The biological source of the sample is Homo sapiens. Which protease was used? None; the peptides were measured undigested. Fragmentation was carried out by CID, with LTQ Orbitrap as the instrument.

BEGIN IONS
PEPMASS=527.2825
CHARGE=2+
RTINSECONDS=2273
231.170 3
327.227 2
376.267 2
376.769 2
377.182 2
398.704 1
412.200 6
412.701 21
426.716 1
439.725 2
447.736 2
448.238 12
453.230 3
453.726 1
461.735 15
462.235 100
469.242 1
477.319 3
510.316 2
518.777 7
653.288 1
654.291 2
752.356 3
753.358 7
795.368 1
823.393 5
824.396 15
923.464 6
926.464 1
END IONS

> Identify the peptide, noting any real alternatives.
KEEHEVAVL (prob. 99%)

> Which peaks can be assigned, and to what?
231.170 (y2), 412.200 (b7++), 461.735 (b8++), 653.288 (b5), 752.356 (b6), 823.393 (b7)

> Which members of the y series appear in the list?
y2.

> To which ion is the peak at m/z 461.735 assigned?
At m/z 461.735 the ion is b8++, which denotes the first 8 residues (KEEHEVAV), charge 2+.